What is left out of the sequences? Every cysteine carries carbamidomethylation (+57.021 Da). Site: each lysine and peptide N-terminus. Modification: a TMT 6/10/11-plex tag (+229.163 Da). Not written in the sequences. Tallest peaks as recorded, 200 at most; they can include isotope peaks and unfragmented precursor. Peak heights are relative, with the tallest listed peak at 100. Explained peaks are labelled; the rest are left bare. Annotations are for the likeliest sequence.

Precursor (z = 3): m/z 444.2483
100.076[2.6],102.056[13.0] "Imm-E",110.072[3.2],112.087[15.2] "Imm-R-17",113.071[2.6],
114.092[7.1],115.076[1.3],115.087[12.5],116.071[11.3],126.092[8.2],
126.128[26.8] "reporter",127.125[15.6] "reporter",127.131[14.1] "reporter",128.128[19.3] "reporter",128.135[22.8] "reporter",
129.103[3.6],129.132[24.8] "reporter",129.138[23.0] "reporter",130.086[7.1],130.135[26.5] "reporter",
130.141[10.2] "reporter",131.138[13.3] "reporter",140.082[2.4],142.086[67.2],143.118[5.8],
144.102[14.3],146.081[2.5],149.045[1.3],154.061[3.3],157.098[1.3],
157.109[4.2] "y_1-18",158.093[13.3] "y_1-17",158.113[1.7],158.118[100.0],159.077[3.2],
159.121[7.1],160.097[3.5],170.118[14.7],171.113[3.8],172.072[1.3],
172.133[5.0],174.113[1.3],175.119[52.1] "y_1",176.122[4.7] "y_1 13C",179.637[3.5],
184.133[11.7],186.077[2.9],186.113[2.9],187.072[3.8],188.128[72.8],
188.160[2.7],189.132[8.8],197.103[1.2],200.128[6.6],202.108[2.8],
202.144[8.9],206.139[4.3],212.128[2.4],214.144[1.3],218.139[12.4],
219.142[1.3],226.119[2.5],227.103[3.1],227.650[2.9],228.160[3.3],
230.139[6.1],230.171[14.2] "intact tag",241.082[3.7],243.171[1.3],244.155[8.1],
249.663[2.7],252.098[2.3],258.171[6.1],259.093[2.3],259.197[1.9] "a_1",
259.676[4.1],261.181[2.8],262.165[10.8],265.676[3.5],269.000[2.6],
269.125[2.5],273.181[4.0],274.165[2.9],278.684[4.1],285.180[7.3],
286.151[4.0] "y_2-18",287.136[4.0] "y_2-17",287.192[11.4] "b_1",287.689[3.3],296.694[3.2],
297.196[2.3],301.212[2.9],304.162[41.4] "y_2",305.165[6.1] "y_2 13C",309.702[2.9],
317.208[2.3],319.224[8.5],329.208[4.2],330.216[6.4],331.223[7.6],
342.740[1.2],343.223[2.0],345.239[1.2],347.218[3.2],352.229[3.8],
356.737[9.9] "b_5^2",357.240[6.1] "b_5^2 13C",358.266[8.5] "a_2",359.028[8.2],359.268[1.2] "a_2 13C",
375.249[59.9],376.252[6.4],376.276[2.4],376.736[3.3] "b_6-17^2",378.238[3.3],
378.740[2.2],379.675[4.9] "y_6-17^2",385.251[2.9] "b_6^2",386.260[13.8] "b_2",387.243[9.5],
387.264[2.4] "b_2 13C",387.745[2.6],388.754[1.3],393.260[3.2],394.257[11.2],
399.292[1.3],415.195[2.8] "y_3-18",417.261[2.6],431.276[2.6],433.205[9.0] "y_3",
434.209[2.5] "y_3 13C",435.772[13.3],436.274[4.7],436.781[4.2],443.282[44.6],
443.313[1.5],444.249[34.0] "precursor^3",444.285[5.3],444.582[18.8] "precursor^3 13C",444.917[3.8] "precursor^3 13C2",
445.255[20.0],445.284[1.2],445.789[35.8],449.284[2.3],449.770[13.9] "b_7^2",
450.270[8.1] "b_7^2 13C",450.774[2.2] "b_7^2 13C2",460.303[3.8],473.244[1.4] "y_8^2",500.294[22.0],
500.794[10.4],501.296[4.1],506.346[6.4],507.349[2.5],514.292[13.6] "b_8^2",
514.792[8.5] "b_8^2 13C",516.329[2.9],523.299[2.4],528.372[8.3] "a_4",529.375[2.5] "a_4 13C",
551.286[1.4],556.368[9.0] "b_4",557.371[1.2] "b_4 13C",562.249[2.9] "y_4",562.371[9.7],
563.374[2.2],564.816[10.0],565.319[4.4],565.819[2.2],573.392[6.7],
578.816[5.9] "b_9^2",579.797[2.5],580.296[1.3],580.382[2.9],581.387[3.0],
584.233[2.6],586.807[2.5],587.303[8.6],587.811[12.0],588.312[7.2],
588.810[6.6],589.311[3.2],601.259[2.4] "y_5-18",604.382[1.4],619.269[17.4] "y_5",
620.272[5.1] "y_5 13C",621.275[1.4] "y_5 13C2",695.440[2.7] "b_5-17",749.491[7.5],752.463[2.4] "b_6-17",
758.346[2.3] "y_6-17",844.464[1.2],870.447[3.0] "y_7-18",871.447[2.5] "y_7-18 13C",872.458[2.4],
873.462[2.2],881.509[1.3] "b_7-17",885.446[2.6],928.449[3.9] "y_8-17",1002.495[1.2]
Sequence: GVGLRGEEER, 99%
Mods: only the fixed ones
Theoretical neutral mass: 1329.7204 Da
Mass error: +2.0 ppm
Share of listed intensity explained: 38%
Cleavages seen: 8 of 9
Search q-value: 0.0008
Taxon: Mus musculus

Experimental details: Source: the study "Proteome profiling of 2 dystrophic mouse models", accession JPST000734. The sample material stems from Mus musculus. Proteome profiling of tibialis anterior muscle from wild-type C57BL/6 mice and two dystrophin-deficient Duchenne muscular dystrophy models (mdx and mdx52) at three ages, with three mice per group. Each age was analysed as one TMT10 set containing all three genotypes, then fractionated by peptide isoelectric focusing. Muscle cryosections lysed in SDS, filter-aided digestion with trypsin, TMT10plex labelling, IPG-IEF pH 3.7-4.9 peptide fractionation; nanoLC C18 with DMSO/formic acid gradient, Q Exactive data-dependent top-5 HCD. Sample conditions: strain: C57BL/6 background; material: tibialis anterior muscle; health: mixed: healthy and Duchenne muscular dystrophy models; time: 16 weeks of age; multiplexed genotypes: wild type, mdx, mdx52 (3 mice each); fraction: IEF fraction 71. Enzyme: trypsin. Recorded with HCD fragmentation (instrument: Q Exactive).